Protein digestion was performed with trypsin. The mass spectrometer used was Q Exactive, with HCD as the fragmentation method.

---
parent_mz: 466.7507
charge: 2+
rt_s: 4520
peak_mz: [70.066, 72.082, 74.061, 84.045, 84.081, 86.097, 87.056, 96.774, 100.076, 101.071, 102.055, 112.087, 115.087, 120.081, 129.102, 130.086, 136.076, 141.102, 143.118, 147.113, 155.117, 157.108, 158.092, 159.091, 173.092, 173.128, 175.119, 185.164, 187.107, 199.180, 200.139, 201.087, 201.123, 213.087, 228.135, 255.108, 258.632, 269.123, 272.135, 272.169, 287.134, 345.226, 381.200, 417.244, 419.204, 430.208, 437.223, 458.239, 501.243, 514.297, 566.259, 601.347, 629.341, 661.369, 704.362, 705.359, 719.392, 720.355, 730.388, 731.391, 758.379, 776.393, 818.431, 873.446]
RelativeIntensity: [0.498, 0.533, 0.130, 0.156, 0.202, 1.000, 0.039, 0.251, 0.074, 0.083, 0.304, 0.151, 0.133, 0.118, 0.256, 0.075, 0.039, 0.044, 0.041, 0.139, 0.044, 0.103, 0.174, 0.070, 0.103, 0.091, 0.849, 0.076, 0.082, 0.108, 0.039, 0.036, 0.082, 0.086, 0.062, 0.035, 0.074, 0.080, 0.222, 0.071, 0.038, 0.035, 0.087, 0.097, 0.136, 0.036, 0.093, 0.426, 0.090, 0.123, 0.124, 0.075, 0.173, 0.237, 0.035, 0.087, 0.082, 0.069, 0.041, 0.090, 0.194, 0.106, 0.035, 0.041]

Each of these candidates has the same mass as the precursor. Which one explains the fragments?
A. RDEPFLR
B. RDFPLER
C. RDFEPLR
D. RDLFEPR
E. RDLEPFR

Choice B (RDFPLER). A count of matched b and y ions gives 5 for A, 10 for B, 7 for C, 6 for D and 5 for E.

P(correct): 99%
Labelled peaks: P immonium at 70.07, E-H2O immonium at 84.05, L/I immonium at 86.10, E immonium at 102.06, R-NH3 immonium at 112.09, F immonium at 120.08, y(1)-H2O at 157.11, y(1)-NH3 at 158.09, y(1) at 175.12, b(2)-NH3 at 255.11, b(4)++ at 258.63, b(2) at 272.14, y(2)-NH3 at 287.13, y(3) at 417.24, b(3) at 419.20, p-NH3++ at 458.24, y(4) at 514.30, a(5) at 601.35, b(5) at 629.34, y(5) at 661.37, a(6) at 730.39, b(6) at 758.38, y(6) at 776.39